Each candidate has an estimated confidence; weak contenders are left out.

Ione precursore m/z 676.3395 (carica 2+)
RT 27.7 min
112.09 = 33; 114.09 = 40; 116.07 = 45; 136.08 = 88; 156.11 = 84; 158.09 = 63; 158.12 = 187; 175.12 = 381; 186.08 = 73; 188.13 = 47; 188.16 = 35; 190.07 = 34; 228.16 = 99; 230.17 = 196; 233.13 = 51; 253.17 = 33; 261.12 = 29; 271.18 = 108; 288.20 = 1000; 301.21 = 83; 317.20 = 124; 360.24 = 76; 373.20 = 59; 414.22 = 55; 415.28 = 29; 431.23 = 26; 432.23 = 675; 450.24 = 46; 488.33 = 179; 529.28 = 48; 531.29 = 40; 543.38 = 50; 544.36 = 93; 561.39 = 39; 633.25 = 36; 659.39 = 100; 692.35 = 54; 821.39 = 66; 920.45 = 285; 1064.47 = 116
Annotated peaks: y1 = 175.12; y2 = 288.20; y4 = 531.29; y7 = 920.45; b1 = 317.20; b2 = 432.23; b3 = 529.28; b4 = 692.35; b5 = 821.39; b7 = 1064.47; y1-17 = 158.09; y2-17 = 271.18; b2-18 = 414.22; int PY-28 = 233.13; int PY = 261.12; int PYEQD = 633.25; R-17 immonium = 112.09; Y immonium = 136.08; tag ion = 230.17
First choice: [TMT6plex]-SDPYEQDIR - almost certain
Mods: a TMT 6/10/11-plex tag on the N-terminus
Molecular formula: C55[13C]4H91N14[15N]O21
Calculated monoisotopic mass: 1350.6618 Da
Explained intensity: 70%
Backbone bonds with an ion: 7 of 8

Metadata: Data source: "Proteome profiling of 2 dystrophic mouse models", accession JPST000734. The sample comes from Mus musculus. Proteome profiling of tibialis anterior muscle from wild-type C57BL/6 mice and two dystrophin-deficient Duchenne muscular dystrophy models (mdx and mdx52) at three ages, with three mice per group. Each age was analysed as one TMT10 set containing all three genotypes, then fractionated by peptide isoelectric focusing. The sample: strain: C57BL/6 background; material: tibialis anterior muscle; health: mixed: healthy and Duchenne muscular dystrophy models; multiplexed genotypes: wild type, mdx, mdx52 (3 mice each); fraction: IEF fraction 13. Peptides were produced with trypsin as the protease. Instrument = Q Exactive; fragmentation = HCD.